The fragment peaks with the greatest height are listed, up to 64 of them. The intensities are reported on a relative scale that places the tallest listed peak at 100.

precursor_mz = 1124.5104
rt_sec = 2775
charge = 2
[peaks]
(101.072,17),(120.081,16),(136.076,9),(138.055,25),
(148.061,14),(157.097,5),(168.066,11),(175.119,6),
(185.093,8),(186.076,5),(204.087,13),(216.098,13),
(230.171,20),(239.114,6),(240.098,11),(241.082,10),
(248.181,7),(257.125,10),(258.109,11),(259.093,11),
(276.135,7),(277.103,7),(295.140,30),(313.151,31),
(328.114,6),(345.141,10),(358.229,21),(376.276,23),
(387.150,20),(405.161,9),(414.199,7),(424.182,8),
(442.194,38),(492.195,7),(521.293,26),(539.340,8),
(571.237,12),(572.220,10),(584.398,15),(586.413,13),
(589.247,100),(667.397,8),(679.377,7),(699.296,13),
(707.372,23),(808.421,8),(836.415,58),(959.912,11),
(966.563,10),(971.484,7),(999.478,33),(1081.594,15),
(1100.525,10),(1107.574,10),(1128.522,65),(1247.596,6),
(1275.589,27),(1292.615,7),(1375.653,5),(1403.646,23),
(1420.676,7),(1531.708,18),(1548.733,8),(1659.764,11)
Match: [TMT6plex]-QYWEYEFQQQPSQEE, very strong
Formula: C99[13C]4H139N22[15N]O34 | Monoisotopic mass: 2246.9959 Da | Error: +4.6 ppm | Cleavages seen: 14 of 14
Annotation:
148.061,y1 +E
277.103,y2 +E
405.161,y3 +Q
492.195,y4 +S
589.247,y5 +P
358.229,b1 +[TMT6plex]-Q
521.293,b2 +Y
707.372,b3 +W
836.415,b4 +E
999.478,b5 +Y
1128.522,b6 +E
1275.589,b7 +F
1403.646,b8 +Q
1531.708,b9 +Q
1659.764,b10 +Q
259.093,y2-H2O
387.150,y3-H2O
571.237,y5-H2O
572.220,y5-NH3
699.296,y6-H2O
679.377,a3
808.421,a4
971.484,a5
1100.525,a6
1247.596,a7
1375.653,a8
157.097,PS-CO internal
185.093,PS internal
216.098,SQ internal
240.098,QE-H2O internal
257.125,QQ internal
258.109,QE internal
276.135,FQ internal
295.140,QPS-H2O internal
313.151,QPS internal
345.141,SQE internal
442.194,PSQE internal
101.072,imm. Q
120.081,imm. F
136.076,imm. Y
230.171,cleaved tag

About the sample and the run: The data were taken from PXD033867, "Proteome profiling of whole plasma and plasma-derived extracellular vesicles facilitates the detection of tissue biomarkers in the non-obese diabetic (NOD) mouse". organism=Mus musculus. Sample details: strain: NOD; fraction: HiRIEF fraction 02. Proteins were cut into peptides with trypsin. The fragmentation method was HCD, and the measurements were made on Q Exactive HF.